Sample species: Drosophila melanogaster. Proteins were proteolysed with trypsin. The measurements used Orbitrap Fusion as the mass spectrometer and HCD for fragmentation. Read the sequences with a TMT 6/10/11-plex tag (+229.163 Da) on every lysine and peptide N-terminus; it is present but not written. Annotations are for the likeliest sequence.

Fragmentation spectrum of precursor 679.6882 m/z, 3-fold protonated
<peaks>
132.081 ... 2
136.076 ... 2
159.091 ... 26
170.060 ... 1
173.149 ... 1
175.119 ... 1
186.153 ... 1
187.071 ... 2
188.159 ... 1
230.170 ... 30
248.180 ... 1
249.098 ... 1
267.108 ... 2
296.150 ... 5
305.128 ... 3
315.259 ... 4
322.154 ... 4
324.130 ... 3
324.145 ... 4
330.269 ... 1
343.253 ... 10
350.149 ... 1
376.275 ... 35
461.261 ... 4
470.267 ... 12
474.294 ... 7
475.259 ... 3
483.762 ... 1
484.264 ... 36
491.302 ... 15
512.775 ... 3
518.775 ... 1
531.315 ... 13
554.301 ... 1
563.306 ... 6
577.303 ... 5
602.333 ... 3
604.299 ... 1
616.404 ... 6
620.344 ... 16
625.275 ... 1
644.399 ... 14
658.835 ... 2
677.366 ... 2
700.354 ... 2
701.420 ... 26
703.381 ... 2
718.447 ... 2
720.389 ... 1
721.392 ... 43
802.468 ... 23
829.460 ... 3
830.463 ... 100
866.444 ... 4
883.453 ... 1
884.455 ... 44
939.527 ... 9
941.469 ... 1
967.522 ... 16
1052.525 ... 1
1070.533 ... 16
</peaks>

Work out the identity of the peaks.
830.463 (b6) | 884.455 (y5) | 721.392 (y4) | 484.264 (b7++) | 376.275 (y1) | 230.170 (intact tag) | 701.420 (b5) | 159.091 (Imm-W) | 802.468 (a6) | 967.522 (b7) | 620.344 (y3) | 1070.533 (y6) | 491.302 (y2) | 644.399 (b4) | 531.315 (b3) | 343.253 (b1) | 939.527 (a7) | 474.294 (b2) | 616.404 (a4) | 577.303 (b8++) | 296.150 (int(HW-CO)) | 315.259 (a1) | 866.444 (y5-H2O) | 322.154 (int(WY-CO)) | 324.145 (int(HW)) | 475.259 (b7-H2O++) | 602.333 (y3-H2O) | 324.130 (int(GEH)) | 658.835 (b9++) | 267.108 (int(EH)) | 703.381 (y4-H2O) | 136.076 (Imm-Y) | 187.071 (int(GE)) | 700.354 (b10-H2O++) | 1052.525 (y6-H2O) | 249.098 (int(EH-H2O)) | 350.149 (int(WY)) | 604.299 (y7++)

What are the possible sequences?
* LMGLGEHWYTEDK - firm, 99%

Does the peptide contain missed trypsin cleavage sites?
No.

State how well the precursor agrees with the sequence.
By calculation the m/z is 679.6887, which means an error of -0.7 ppm.

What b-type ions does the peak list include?
b1, b2, b3, b4, b5, b6, b7, b8 and b9.